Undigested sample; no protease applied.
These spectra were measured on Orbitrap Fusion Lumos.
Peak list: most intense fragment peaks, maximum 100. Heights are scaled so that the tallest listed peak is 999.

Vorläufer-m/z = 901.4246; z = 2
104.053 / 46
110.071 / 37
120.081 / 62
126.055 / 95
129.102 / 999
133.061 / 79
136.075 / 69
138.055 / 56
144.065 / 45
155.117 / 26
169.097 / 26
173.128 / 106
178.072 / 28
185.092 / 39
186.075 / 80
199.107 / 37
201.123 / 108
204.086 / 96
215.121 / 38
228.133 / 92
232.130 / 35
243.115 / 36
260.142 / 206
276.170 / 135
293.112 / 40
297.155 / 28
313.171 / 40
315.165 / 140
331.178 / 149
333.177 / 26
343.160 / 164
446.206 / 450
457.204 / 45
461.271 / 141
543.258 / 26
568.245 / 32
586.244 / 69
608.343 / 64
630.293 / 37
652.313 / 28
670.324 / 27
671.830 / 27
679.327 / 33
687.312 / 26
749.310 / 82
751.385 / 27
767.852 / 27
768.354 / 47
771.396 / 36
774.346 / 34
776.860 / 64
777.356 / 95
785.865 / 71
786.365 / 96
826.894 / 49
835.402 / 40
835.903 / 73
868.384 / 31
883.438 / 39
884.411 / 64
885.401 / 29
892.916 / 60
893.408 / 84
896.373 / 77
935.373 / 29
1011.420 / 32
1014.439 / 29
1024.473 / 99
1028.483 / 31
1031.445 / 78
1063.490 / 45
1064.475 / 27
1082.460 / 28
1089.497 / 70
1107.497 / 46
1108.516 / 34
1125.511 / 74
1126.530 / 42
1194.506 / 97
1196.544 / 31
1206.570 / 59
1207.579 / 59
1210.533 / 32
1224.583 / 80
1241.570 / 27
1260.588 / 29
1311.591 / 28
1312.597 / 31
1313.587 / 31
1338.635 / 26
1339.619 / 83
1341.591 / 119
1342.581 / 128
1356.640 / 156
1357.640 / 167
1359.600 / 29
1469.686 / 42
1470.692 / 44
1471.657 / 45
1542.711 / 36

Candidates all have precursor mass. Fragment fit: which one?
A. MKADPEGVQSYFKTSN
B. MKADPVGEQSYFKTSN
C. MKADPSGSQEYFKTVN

Option C.

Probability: 99%
Peak assignments: 446.206 = b4 | 260.142 = b2 | 1357.640 = y12 isotope | 1356.640 = y12 | 331.178 = b3 | 461.271 = y4 | 315.165 = y3-H2O | 276.170 = FK internal | 1341.591 = b12 | 201.123 = TV internal | 173.128 = TV-CO internal | 1194.506 = b11 | 786.365 = b14++ isotope | 777.356 = b14-NH3++ | 1339.619 = y12-NH3 | 133.061 = y1 | 1031.445 = b10 | 835.903 = y15++ | 785.865 = b14++ | 586.244 = PSGSQE internal | 136.075 = Imm-Y | 776.860 = b14-H2O++ | 608.343 = y5 | 120.081 = Imm-F | 892.916 = p-NH3++ | 826.894 = b15-NH3++ | 104.053 = Imm-M | 1471.657 = y13 | 457.204 = PSGSQ internal | 1470.692 = b13 isotope | 1469.686 = b13 | 835.402 = b15++ | 313.171 = b3-H2O | 293.112 = EY internal | 185.092 = PS internal | 630.293 = b6 | 243.115 = b2-NH3 | 771.396 = y6 | 1542.711 = y14 | 232.130 = y2 | 774.346 = b8 | 1313.587 = a12 | 1241.570 = y11-H2O | 687.312 = b7 | 1338.635 = y12-H2O | 543.258 = b5 | 333.177 = y3